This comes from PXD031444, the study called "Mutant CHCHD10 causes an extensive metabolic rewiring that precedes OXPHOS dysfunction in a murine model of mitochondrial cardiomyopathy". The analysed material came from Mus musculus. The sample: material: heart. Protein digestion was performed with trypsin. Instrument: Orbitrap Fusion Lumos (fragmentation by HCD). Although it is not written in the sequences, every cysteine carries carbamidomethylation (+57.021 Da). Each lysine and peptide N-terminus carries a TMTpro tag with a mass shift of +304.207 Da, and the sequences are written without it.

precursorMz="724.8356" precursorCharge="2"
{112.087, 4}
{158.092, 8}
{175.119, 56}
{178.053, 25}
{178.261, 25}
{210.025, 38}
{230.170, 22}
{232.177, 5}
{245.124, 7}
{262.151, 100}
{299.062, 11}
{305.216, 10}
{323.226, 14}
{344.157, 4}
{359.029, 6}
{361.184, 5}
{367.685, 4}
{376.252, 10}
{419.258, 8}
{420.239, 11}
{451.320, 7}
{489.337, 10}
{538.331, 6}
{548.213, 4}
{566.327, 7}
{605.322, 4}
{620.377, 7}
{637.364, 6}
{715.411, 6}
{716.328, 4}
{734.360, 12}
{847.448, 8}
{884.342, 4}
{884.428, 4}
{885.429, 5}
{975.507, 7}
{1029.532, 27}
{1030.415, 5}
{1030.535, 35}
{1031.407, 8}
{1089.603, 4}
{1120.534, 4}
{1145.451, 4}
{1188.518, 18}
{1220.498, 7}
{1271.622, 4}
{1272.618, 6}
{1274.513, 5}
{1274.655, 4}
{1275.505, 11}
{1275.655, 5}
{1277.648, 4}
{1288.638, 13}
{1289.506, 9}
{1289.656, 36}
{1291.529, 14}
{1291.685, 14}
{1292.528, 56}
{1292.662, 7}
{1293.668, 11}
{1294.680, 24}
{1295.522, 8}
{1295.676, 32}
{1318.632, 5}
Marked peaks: 175.119: y1+ +R; 262.151: y2+ +S; 1030.415: y9+; 419.258: b1+ +N; 566.327: b2+ +F; 637.364: b3+ +A; 884.428: b5+ +SC; 158.092: y1-NH3+; 245.124: y2-NH3+; 548.213: y5-NH3+; 538.331: a2+; 716.328: p-NH3++; 112.087: imm. R-NH3; 305.216: intact tag
Hits:
1) NFASCMGDSR | very high
Molecular formula: C52[13C]7H94N16[15N]2O20S2
Calculated mass: 1447.6509 Da
Bonds covered: 6 of 9
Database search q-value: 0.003
Protein: Influenza virus NS1A-binding protein homolog (Ivns1abp, Q920Q8)
Residues: 139-148
Order not shown by the fragments: S4-C5, M6-D8
Likely co-fragmented peptide: DGQELQIADR (2+, m/z 724.89): 361.184: y3+; 605.322: b3+; 715.411: y6+; 734.360: b4+; 847.448: b5+; 975.507: b6+; 1029.532: y9+; 1274.655: b9+